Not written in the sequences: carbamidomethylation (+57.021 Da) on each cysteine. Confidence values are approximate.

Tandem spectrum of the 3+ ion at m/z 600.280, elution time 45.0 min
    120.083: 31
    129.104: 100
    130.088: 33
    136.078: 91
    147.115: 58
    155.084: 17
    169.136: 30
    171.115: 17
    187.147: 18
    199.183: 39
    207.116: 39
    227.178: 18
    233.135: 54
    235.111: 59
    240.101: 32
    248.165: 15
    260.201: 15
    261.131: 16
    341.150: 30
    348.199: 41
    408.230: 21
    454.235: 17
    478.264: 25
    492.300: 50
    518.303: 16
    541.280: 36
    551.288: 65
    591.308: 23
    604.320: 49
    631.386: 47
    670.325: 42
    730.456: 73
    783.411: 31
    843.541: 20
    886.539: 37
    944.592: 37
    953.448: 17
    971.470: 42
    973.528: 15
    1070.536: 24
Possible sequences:
#1 M(ox)ISFENDYLEGAHEK: 0.90
Molecular formula: C78H115N19O28S | Bond coverage: 6 of 14 | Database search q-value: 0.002 | Neutral mass: 1797.818 Da | Order not fixed by the main ion series: M1-I2, S3-Y8, G11-A12, H13-E14
Fragment matches:
    120.083: 31 (imm F)
    129.104: 100 (y_1-H2O)
    130.088: 33 (y_1-NH3)
    136.078: 91 (imm Y)
    147.115: 58 (y_1)
    155.084: 17 (unknown)
    169.136: 30 (unknown)
    171.115: 17 (unknown)
    187.147: 18 (unknown)
    199.183: 39 (unknown)
    207.116: 39 (y_3^2)
    227.178: 18 (unknown)
    233.135: 54 (a_2)
    235.111: 59 (unknown)
    240.101: 32 (unknown)
    248.165: 15 (unknown)
    260.201: 15 (unknown)
    261.131: 16 (b_2)
    341.150: 30 (unknown)
    348.199: 41 (internal ISF)
    408.230: 21 (unknown)
    454.235: 17 (unknown)
    478.264: 25 (unknown)
    492.300: 50 (unknown)
    518.303: 16 (unknown)
    541.280: 36 (y_5)
    551.288: 65 (unknown)
    591.308: 23 (unknown)
    604.320: 49 (unknown)
    631.386: 47 (unknown)
    670.325: 42 (y_6)
    730.456: 73 (unknown)
    783.411: 31 (y_7)
    843.541: 20 (unknown)
    886.539: 37 (unknown)
    944.592: 37 (unknown)
    953.448: 17 (unknown)
    971.470: 42 (unknown)
    973.528: 15 (unknown)
    1070.536: 24 (unknown)

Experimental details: Sample details: material: bacterial cells; medium: meat simulation medium; time: exponential growth phase. Peptides were generated by digestion with trypsin. How were the spectra acquired? On Q Exactive HF-X, using HCD.